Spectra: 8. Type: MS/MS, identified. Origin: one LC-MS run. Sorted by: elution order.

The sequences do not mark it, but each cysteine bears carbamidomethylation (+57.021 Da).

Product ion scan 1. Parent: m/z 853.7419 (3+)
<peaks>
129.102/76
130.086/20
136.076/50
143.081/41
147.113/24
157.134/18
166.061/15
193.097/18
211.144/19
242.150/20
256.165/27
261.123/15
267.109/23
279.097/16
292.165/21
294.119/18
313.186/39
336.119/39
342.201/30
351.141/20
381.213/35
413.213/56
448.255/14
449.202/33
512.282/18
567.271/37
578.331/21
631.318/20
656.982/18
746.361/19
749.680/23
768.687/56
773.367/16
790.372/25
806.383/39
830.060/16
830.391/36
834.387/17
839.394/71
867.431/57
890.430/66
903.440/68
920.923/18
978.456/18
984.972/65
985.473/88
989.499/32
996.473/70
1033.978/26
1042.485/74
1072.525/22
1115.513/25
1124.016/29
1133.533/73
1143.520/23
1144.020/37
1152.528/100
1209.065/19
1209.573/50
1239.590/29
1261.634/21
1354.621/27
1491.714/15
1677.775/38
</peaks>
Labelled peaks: 147.113: y1, 381.213: y3, 867.431: y7, 996.473: y8, 1133.533: y9, 567.271: y9^2, 1261.634: y10, 631.318: y10^2, 1491.714: y12, 746.361: y12^2, 1677.775: y14, 839.394: y14^2, 903.440: y15^2, 984.972: y16^2, 1042.485: y17^2, 1124.016: y18^2, 1152.528: y19^2, 768.687: y19^3, 1209.065: y20^2, 806.383: y20^3, 830.060: y21^3, 143.081: b2, 256.165: b3, 313.186: b4, 129.102: y1-H2O, 130.086: y1-NH3, 978.456: y8-H2O, 1115.513: y9-H2O, 830.391: y14-H2O^2, 1033.978: y17-NH3^2, 1143.520: y19-H2O^2, 1144.020: y19-NH3^2, 773.367: b14-H2O^2, 242.150: internal ALG, 267.109: internal HE, 279.097: internal YD, 292.165: internal YK, 336.119: internal GYD, 449.202: internal LGYD, 136.076: immonium Y, 985.473: y16^2 iso1, 1209.573: y20^2 iso1
Putative IDs: {"AALGYDYKGETEKHESQRDYAK": "high"}
Formula: C111H167N31O39
Error: +0.0 ppm
Bond coverage: 15 of 21
Protein's organism: Homo sapiens

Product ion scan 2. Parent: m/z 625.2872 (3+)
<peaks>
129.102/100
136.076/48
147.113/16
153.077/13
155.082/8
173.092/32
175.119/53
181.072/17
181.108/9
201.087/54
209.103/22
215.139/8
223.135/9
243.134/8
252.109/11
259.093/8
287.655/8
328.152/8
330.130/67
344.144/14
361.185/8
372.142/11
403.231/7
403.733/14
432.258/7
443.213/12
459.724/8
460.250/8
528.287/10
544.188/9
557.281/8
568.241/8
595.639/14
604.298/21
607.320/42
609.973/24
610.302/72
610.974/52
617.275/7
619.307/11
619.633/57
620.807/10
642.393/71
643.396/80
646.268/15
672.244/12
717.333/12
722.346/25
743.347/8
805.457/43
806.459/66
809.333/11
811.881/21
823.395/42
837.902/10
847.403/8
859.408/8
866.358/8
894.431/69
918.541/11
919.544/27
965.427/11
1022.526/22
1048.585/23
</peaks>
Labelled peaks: 175.119: y1, 361.185: y3, 460.250: y4, 607.320: y5, 722.346: y6, 823.395: y7, 894.431: y8, 1022.526: y9, 743.347: y13^2, 811.881: y14^2, 847.403: y15^2, 181.072: b1, 252.109: b2, 672.244: b6-NH3, 153.077: a1, 136.076: immonium Y
Putative IDs: {"(+43.01)-HAHGDQYKATDFVADR": "high"}
Formula: C80H116N26O27
Error: -5.6 ppm
Bond coverage: 11 of 15
Protein's organism: Homo sapiens

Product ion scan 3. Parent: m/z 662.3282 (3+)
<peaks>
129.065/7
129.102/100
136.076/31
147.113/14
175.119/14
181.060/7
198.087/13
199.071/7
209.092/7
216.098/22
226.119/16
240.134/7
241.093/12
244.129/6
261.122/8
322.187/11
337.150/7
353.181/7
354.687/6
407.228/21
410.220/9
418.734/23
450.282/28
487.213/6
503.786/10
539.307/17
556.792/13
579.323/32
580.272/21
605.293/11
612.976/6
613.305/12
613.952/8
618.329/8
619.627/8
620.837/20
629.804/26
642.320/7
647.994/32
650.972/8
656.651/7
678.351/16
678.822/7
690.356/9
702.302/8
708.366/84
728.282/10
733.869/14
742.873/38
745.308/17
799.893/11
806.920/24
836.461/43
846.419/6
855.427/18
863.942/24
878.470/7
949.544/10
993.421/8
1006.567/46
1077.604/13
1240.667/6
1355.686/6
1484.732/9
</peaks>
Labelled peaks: 147.113: y1, 450.282: y3, 579.323: y4, 708.366: y5, 354.687: y5^2, 836.461: y6, 418.734: y6^2, 949.544: y7, 1006.567: y8, 503.786: y8^2, 1077.604: y9, 539.307: y9^2, 1240.667: y10, 620.837: y10^2, 1355.686: y11, 678.351: y11^2, 1484.732: y12, 742.873: y12^2, 806.920: y13^2, 863.942: y14^2, 745.308: b6, 129.102: y1-H2O, 690.356: y5-H2O, 410.220: y6-NH3^2, 733.869: y12-H2O^2, 855.427: y14-NH3^2, 241.093: b2-H2O, 728.282: b6-NH3, 656.651: p-NH3^3, 129.065: internal AG, 487.213: internal NKED, 136.076: immonium Y
Putative IDs: {"(+43.01)-SQNKEDYAGLKEEFRK": "high"}
Formula: C85H133N25O30
Error: -1.1 ppm
Bond coverage: 13 of 15
Protein's organism: Homo sapiens

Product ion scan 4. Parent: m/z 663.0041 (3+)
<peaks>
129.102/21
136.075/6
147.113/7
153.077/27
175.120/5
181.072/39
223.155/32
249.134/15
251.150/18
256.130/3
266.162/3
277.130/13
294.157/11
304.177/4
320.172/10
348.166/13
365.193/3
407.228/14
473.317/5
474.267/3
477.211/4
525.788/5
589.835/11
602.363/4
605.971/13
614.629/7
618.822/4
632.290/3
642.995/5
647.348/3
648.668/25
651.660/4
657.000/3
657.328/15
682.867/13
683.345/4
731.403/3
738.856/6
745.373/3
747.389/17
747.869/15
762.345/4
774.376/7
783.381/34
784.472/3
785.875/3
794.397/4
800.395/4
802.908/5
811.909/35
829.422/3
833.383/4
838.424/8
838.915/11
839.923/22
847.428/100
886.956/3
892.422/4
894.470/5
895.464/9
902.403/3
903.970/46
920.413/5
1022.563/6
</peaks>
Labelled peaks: 147.113: y1, 473.317: y4, 602.363: y5, 731.403: y6, 894.470: y7, 1022.563: y8, 589.835: y9^2, 647.348: y10^2, 682.867: y11^2, 747.389: y12^2, 811.909: y13^2, 847.428: y14^2, 903.970: y15^2, 181.072: b1, 294.157: b2, 365.193: b3, 129.102: y1-H2O, 802.908: y13-H2O^2, 838.424: y14-H2O^2, 838.915: y14-NH3^2, 895.464: y15-NH3^2, 153.077: a1, 266.162: a2, 657.000: p-H2O^3, 657.328: p-NH3^3, 136.075: immonium Y
Putative IDs: {"(+43.01)-HIAEEADRKYEEVARK": "high"}
Formula: C84H135N27O29
Error: -0.7 ppm
Bond coverage: 13 of 15

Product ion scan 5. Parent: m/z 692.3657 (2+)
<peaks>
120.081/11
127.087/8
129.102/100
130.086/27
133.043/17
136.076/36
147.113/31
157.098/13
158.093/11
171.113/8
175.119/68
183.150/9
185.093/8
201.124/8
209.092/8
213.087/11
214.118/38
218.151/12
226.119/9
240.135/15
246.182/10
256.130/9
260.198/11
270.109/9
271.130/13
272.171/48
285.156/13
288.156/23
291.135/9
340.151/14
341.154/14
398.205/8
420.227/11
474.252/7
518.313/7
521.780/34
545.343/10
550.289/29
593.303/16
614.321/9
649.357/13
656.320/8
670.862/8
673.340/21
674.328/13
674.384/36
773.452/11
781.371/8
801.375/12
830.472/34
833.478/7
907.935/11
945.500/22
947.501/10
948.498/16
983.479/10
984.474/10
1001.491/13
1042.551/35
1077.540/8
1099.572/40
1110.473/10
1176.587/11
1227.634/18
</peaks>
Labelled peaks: 175.119: y1, 545.343: y4, 674.384: y5, 773.452: y6, 830.472: y7, 945.500: y8, 1042.551: y9, 521.780: y9^2, 1099.572: y10, 550.289: y10^2, 1227.634: y12, 614.321: y12^2, 157.098: b1, 214.118: b2, 285.156: b3, 158.093: y1-NH3, 129.102: a1, 185.093: internal PD-CO, 213.087: internal PD, 226.119: internal AGP, 270.109: internal GPD
Putative IDs: {"(+43.01)-LGAGPDGVEEIKR": "high"}
Formula: C58H98N18O21
Error: +1.1 ppm
Bond coverage: 10 of 12
Protein's organism: Homo sapiens

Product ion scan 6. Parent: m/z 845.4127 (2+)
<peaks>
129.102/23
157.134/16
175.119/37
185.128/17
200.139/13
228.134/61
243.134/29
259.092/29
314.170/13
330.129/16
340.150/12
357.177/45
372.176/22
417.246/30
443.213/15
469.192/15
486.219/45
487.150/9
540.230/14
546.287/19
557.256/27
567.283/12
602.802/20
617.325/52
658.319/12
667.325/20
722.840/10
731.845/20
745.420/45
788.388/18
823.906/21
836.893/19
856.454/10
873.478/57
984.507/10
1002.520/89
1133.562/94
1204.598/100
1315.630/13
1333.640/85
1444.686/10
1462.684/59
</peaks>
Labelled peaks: 175.119: y1, 417.246: y3, 546.287: y4, 617.325: y5, 745.420: y6, 873.478: y7, 1002.520: y8, 1133.562: y9, 567.283: y9^2, 1204.598: y10, 602.802: y10^2, 1333.640: y11, 667.325: y11^2, 1462.684: y12, 731.845: y12^2, 788.388: y13^2, 228.134: b2, 357.177: b3, 486.219: b4, 557.256: b5, 856.454: y7-NH3, 984.507: y8-H2O, 1315.630: y11-H2O, 658.319: y11-H2O^2, 722.840: y12-H2O^2, 200.139: a2, 836.893: p-NH3^2, 243.134: internal LE, 259.092: internal EE, 314.170: internal AEL, 330.129: internal EEA, 372.176: internal LEE, 443.213: internal LEEA
Putative IDs: {"(+43.01)-ALEEAMEQKAELER": "high"}
Formula: C69H116N20O27S
Error: +4.1 ppm
Bond coverage: 12 of 13
Protein's organism: Homo sapiens

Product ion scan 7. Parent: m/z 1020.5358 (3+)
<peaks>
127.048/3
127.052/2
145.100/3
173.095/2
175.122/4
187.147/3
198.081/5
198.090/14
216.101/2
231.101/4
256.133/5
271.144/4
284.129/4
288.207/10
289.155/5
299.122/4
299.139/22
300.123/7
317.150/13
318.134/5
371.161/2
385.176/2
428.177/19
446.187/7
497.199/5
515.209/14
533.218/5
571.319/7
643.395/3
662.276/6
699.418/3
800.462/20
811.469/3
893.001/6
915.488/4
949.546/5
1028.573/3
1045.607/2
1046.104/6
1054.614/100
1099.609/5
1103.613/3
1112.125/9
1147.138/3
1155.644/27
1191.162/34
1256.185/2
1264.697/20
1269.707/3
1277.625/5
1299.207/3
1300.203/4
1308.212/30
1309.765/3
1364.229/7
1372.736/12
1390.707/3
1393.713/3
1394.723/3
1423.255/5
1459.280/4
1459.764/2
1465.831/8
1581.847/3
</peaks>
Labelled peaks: 571.319: y5, 699.418: y6, 800.462: y7, 915.488: y8, 1028.573: y9, 1099.609: y10, 1269.707: y12, 1465.831: y14, 811.469: y15^2, 893.001: y16^2, 949.546: y17^2, 1054.614: y19^2, 1112.125: y20^2, 1155.644: y21^2, 1191.162: y22^2, 1264.697: y23^2, 1308.212: y24^2, 1372.736: y25^2, 1423.255: y26^2, 1045.607: y19-H2O^2, 1046.104: y19-NH3^2, 1103.613: y20-NH3^2, 1147.138: y21-NH3^2, 1256.185: y23-NH3^2, 1299.207: y24-H2O^2, 1364.229: y25-NH3^2, 643.395: internal PILYR
Putative IDs: {"(+42.01)-TATESFASDPILYRPVAVALDTKGPEIR": "high"}
Formula: C137H219N35O44
Error: -3.9 ppm
Bond coverage: 19 of 27
Protein's organism: Homo sapiens

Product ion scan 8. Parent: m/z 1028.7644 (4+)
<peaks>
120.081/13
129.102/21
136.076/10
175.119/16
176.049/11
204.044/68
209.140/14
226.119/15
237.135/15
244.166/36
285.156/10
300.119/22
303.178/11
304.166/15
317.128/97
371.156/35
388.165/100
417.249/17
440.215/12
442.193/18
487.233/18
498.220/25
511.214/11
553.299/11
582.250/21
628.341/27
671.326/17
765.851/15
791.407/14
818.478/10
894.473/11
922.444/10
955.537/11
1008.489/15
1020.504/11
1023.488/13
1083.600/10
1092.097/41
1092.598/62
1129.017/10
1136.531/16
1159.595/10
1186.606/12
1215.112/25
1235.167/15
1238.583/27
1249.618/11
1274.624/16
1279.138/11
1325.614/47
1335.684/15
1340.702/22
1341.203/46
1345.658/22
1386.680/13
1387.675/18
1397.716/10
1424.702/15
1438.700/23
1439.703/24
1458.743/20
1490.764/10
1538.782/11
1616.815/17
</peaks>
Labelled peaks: 244.166: y2, 818.478: y8, 955.537: y9, 1083.600: y10, 1092.097: y19^2, 1340.702: y24^2, 1397.716: y25^2, 1490.764: y26^2, 204.044: b1, 317.128: b2, 388.165: b3, 487.233: b4, 129.102: y1-H2O, 1538.782: y27-NH3^2, 176.049: a1, 498.220: internal PDGID, 120.081: immonium F, 1092.598: y19^2 iso1, 1341.203: y24^2 iso1
Putative IDs: {"(+43.01)-CIAVGESDGSIWNPDGIDPKELEDFKLQHGSILGFPK": "fairly high"}
Formula: C183H279N47O59S
Error: +7.0 ppm
Bond coverage: 12 of 36

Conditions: The material is from Homo sapiens. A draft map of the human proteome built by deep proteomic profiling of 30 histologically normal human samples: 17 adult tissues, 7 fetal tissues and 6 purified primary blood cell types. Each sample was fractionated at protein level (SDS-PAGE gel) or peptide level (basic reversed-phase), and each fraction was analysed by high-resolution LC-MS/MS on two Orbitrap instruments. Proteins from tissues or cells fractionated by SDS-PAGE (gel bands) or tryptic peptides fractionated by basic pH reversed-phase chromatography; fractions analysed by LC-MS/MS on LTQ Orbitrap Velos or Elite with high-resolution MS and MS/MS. Recorded for this sample: clinical group: histologically normal; time: adult; material: natural killer cells; extract: basic reversed-phase peptide fractionation; method: basic reversed-phase fractionation, LTQ Orbitrap Elite; fraction: 17. The protease used was trypsin. Peptides were fragmented with HCD.